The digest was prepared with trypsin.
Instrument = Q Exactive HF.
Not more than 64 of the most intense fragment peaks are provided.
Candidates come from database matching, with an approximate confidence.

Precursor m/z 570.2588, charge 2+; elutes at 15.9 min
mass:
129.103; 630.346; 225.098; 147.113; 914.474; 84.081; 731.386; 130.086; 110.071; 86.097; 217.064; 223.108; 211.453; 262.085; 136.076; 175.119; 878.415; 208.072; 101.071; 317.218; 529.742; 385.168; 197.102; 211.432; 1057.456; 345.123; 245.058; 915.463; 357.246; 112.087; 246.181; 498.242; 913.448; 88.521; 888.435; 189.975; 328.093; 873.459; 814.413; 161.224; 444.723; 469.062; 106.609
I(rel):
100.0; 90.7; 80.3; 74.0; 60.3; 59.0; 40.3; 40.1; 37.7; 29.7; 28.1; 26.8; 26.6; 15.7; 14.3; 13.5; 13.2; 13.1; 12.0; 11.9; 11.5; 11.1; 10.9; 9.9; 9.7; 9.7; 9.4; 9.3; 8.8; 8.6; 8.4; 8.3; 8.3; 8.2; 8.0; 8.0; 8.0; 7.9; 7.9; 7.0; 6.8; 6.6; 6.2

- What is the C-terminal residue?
  The residue is lysine (K).

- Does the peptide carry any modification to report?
  Yep: oxidation on M1 and oxidation on M3.

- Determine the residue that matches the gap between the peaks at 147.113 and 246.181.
  Taking the difference yields 99.068, in agreement with valine (V), residue mass 99.068.

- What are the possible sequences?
  M(ox)NM(ox)TPSEAVK (0.99)

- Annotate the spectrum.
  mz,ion
84.081,Imm-K-NH3
129.103,y1-H2O
130.086,y1-NH3
147.113,y1
245.058,b2-NH3
246.181,y2
262.085,b2
317.218,y3
345.123,b3-CH4SO
630.346,y6

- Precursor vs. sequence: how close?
  That is an error of +2.8 ppm, since the calculated m/z is 570.2572.